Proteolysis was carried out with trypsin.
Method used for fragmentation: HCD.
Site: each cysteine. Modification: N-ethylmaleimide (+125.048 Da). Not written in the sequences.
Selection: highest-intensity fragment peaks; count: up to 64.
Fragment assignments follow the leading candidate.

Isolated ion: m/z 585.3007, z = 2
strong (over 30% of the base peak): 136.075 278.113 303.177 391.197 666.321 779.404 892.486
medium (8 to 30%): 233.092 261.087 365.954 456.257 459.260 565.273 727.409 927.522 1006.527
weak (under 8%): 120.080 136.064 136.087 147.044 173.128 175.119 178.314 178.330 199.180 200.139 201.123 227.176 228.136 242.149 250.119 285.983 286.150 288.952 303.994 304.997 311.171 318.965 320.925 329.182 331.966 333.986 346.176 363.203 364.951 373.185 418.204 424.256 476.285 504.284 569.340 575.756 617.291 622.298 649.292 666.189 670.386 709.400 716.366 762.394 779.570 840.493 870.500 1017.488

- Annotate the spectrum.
  175.119 → y1
303.177 → y2
418.204 → y3
565.273 → y4
666.321 → y5
779.404 → y6
892.486 → y7
1006.527 → y8
278.113 → b2
391.197 → b3
504.284 → b4
286.150 → y2-NH3
649.292 → y5-NH3
261.087 → b2-NH3
373.185 → b3-H2O
250.119 → a2
363.203 → a3
476.285 → a4
199.180 → LI-CO internal
200.139 → NL-CO internal
227.176 → LI internal
228.136 → NL internal
120.080 → F immonium
136.075 → Y immonium

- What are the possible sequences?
  YNLITFDQR, probability 99%

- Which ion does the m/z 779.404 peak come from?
  At m/z 779.404: y6, corresponding to the last 6 residues (ITFDQR), charge 1+.

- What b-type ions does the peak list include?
  b2, b3 and b4.

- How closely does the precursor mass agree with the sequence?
  The m/z should be 585.3011 in theory, so the error is -0.7 ppm.

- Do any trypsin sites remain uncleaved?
  No missed sites.